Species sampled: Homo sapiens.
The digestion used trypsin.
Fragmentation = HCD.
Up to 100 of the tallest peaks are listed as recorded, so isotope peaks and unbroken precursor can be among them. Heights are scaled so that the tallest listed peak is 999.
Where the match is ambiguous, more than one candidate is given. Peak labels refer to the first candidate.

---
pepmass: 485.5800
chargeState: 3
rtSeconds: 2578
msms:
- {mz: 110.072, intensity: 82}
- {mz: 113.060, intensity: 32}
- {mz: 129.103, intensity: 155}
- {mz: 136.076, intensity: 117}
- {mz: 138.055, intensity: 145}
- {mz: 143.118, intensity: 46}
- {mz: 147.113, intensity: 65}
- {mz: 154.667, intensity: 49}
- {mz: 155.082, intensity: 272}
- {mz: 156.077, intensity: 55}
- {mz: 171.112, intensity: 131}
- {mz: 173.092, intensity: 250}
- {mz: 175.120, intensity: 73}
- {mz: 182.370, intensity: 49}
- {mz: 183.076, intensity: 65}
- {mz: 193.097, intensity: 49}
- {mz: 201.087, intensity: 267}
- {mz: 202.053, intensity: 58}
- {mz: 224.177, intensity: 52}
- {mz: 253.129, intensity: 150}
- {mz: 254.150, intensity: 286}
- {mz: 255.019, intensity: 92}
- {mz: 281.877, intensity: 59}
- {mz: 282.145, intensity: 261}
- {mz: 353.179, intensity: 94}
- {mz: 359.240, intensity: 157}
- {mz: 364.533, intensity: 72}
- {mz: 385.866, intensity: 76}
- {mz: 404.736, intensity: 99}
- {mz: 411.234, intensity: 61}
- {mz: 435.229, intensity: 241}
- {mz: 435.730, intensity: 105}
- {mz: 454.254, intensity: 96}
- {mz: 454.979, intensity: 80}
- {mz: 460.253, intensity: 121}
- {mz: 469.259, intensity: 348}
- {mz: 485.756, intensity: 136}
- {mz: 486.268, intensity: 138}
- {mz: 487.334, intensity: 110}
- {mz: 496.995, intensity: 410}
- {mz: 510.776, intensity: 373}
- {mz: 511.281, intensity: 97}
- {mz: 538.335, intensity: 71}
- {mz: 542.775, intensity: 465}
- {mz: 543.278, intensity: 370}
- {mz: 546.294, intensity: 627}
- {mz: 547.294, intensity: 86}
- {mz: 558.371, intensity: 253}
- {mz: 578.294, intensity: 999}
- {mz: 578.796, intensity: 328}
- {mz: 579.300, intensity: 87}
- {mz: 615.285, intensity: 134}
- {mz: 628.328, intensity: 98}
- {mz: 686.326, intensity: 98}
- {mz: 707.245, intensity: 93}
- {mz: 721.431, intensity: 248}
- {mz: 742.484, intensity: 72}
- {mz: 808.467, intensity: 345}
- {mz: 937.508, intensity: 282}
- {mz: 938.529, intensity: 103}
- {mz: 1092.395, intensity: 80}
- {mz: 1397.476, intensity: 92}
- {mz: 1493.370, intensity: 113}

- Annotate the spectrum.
  m/z 136.076: Y immonium
m/z 143.118: int AV-CO
m/z 171.112: int AV
m/z 173.092: a2
m/z 175.120: y1
m/z 183.076: b2-H2O
m/z 201.087: b2
m/z 282.145: b3-H2O
m/z 353.179: b4-H2O
m/z 359.240: y3
m/z 385.866: y10^3+
m/z 404.736: y7^2+
m/z 460.253: y8-H2O^2+
m/z 469.259: y8^2+
m/z 487.334: y4
m/z 510.776: y9-CH4SO^2+
m/z 511.281: y9-CH4SO^2+ 13C
m/z 542.775: y9^2+
m/z 543.278: y9^2+ 13C
m/z 546.294: y10-CH4SO^2+
m/z 558.371: y5
m/z 578.294: y10^2+
m/z 578.796: y10^2+ 13C
m/z 579.300: y10^2+ 13C2
m/z 721.431: y6
m/z 808.467: y7
m/z 937.508: y8

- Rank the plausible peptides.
  EAVAM[+15.9949]ESYAKALR
Confidence: 0.99